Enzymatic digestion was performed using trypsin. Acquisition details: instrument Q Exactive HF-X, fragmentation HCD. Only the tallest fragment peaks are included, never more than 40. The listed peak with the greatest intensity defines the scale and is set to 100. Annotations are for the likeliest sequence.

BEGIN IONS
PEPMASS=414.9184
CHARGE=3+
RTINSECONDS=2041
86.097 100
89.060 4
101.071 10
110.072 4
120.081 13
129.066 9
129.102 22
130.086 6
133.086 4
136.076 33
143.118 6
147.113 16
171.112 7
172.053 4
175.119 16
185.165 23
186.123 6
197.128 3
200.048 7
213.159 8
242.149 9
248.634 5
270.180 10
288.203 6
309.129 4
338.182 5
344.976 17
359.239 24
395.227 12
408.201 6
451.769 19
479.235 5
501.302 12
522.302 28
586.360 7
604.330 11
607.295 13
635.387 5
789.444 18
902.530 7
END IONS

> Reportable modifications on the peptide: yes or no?
The answer is no.

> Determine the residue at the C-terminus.
K = lysine.

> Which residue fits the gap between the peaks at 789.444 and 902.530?
Between the peaks lies a gap of 113.086, matching leucine or isoleucine (L/I), for which the residue mass is 113.084.

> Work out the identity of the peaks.
86.097 L/I immonium, 101.071 a2, 129.066 b2, 129.102 y1-H2O, 130.086 y1-NH3, 143.118 internal GL-CO, 147.113 y1, 171.112 internal GL, 185.165 internal LV-CO, 186.123 internal GK, 213.159 internal LV, 242.149 b3, 270.180 internal GLV, 395.227 y8(2+), 451.769 y9(2+), 501.302 y10(2+), 586.360 y12(2+), 604.330 y6, 789.444 y8, 902.530 y9

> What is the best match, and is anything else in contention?
AGLVIGKGGETIK
Assignment confidence: 0.99